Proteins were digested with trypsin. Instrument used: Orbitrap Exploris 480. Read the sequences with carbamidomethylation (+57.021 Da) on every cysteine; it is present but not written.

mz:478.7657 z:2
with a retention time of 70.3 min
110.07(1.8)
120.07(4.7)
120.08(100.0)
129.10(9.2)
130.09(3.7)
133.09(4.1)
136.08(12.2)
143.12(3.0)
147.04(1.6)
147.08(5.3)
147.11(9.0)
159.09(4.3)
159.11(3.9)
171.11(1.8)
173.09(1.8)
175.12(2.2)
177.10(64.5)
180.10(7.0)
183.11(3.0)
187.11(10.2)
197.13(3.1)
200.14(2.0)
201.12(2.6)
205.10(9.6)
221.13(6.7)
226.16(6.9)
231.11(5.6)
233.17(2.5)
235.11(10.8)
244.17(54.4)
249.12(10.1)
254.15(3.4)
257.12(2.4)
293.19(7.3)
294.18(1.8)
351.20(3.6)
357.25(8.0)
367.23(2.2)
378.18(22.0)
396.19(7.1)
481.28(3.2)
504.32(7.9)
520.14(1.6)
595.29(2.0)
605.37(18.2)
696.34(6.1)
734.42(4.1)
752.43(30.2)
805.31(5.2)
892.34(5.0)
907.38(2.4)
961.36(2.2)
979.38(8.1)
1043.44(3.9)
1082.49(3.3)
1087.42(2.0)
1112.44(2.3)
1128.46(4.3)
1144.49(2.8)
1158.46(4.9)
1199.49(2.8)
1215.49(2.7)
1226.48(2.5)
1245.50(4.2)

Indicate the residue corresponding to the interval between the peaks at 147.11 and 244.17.
Here the gap is 97.06, a match for proline (P) with its residue mass of 97.05.

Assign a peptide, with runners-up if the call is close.
GFFTFLPK
Match probability: 99%

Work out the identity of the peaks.
147.11 y1 | 244.17 y2 | 357.25 y3 | 504.32 y4 | 605.37 y5 | 752.43 y6 | 205.10 b2 | 129.10 y1-H2O | 130.09 y1-NH3 | 226.16 y2-H2O | 294.18 y5-H2O²⁺ | 734.42 y6-H2O | 177.10 a2 | 221.13 int FT-CO | 231.11 int FT-H2O | 249.12 int FT | 378.18 int FFT-H2O | 396.19 int FFT | 120.08 imm. F

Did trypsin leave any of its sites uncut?
The peptide contains none.

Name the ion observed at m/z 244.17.
The ion y2 accounts for m/z 244.17: the last 2 residues (PK), charge 1+.